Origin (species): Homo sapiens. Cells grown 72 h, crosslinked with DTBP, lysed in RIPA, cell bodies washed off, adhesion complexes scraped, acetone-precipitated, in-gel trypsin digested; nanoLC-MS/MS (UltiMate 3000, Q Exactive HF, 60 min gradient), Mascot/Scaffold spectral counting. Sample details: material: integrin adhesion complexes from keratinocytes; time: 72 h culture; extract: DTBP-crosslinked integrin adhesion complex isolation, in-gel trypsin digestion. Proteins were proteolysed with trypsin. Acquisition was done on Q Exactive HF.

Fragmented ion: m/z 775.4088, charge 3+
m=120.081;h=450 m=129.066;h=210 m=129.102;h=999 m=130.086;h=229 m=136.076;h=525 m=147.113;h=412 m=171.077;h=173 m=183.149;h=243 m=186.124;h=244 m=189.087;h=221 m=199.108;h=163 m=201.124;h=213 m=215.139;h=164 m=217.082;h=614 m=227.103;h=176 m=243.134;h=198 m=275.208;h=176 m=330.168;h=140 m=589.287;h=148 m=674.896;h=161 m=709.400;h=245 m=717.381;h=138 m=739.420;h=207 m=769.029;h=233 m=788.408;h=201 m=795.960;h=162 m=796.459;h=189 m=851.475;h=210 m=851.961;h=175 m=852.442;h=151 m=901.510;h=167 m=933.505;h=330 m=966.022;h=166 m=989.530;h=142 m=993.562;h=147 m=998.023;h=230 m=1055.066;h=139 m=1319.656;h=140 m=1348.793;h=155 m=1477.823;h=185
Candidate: TDLEM[Oxidation]QIEGLK[Carbamidomethyl]EELAYLKK
Chance of being right: 0.70
Also possible: -
Neutral mass: 2323.205 Da
Assigned peaks:
m=120.081;h=450(?) m=129.066;h=210(?) m=129.102;h=999(y1-H2O) m=130.086;h=229(y1-NH3) m=136.076;h=525(Imm-Y) m=147.113;h=412(y1) m=171.077;h=173(?) m=183.149;h=243(?) m=186.124;h=244(?) m=189.087;h=221(a2) m=199.108;h=163(?) m=201.124;h=213(?) m=215.139;h=164(LE-CO internal) m=217.082;h=614(b2) m=227.103;h=176(?) m=243.134;h=198(LE internal) m=275.208;h=176(y2) m=330.168;h=140(b3) m=589.287;h=148(?) m=674.896;h=161(y11^2) m=709.400;h=245(?) m=717.381;h=138(?) m=739.420;h=207(y12^2) m=769.029;h=233(?) m=788.408;h=201(?) m=795.960;h=162(y13^2) m=796.459;h=189(y13^2+i) m=851.475;h=210(y14-NH3^2) m=851.961;h=175(?) m=852.442;h=151(?) m=901.510;h=167(y15-CH4SO^2) m=933.505;h=330(y15^2) m=966.022;h=166(?) m=989.530;h=142(?) m=993.562;h=147(y8) m=998.023;h=230(y16^2) m=1055.066;h=139(?) m=1319.656;h=140(?) m=1348.793;h=155(y11) m=1477.823;h=185(y12)